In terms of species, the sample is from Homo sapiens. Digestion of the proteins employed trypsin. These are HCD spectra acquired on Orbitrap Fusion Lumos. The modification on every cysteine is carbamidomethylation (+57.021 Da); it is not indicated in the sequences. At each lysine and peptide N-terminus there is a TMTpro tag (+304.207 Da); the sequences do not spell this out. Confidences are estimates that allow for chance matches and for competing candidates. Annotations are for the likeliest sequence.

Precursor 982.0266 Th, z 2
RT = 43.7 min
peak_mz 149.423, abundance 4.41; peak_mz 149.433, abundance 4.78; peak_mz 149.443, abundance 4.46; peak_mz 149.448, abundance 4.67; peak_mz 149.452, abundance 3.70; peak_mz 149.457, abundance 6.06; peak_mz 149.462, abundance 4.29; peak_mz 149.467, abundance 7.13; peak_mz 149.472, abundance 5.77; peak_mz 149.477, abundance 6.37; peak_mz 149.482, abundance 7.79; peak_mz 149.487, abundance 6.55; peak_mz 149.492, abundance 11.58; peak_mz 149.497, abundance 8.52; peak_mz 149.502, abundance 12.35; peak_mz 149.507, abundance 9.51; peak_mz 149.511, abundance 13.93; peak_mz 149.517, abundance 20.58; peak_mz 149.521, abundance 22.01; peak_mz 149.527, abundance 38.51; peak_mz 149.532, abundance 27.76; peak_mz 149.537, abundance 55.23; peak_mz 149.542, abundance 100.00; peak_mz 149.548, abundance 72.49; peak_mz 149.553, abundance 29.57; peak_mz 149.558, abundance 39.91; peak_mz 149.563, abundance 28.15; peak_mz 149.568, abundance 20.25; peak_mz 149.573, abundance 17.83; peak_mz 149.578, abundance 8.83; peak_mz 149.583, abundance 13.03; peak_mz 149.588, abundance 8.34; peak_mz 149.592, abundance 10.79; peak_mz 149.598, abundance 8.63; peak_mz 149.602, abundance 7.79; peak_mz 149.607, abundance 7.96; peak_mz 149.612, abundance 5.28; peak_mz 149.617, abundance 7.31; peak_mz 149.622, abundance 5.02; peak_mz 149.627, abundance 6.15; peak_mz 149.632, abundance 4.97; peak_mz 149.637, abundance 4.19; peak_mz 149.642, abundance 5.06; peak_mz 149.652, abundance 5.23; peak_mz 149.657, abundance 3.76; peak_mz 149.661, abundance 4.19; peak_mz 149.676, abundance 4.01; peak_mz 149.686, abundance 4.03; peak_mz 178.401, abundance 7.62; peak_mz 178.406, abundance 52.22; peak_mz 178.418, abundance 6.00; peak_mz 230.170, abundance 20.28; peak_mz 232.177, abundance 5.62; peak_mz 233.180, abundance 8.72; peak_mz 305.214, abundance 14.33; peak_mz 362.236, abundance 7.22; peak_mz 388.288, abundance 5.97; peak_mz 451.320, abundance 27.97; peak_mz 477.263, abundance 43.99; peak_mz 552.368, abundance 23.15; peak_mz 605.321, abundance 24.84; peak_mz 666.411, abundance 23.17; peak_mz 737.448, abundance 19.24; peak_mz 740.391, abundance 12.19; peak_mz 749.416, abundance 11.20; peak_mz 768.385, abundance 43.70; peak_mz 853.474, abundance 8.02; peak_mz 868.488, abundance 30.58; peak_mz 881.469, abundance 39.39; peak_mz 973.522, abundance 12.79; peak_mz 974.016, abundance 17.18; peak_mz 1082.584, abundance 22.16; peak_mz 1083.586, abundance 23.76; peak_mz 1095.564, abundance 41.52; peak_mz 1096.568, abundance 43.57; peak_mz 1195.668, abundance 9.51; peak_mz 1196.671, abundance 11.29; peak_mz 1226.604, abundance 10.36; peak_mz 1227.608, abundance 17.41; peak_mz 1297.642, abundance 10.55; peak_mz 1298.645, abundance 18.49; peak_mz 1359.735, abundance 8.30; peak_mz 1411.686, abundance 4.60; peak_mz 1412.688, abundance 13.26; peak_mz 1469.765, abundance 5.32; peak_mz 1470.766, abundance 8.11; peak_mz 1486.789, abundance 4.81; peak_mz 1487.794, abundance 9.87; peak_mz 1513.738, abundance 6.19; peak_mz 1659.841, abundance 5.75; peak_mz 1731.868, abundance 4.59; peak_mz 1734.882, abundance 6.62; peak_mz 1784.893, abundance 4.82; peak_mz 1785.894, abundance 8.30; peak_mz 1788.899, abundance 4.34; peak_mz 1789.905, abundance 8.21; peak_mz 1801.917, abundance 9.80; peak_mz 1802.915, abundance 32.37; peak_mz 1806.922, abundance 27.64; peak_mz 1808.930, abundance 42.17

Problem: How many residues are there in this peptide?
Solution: Number of residues: 12.

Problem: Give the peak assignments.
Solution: tag ion at 305.214, b1 at 362.236, y1 at 451.320, b2 at 477.263, y2 at 552.368, b3 at 605.321, y3 at 666.411, y4 at 737.448, a4 at 740.391, b4 at 768.385, a5 at 853.474, y5 at 868.488, b5 at 881.469, p-NH3^2+ at 973.522, p-NH3^2+ 13C at 974.016, y7 at 1082.584, y7 13C at 1083.586, b7 at 1095.564, b7 13C at 1096.568, y8 at 1195.668, y8 13C at 1196.671, b8 at 1226.604, b9 at 1297.642, b10 at 1411.686, y10-NH3 at 1469.765, y10-NH3 13C at 1470.766, y10 at 1486.789

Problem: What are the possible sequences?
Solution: GDQYIVDMANTK (99%)

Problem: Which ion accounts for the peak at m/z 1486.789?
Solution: For m/z 1486.789, the assignment is y10: the last 10 residues (QYIVDMANTK), charge 1+.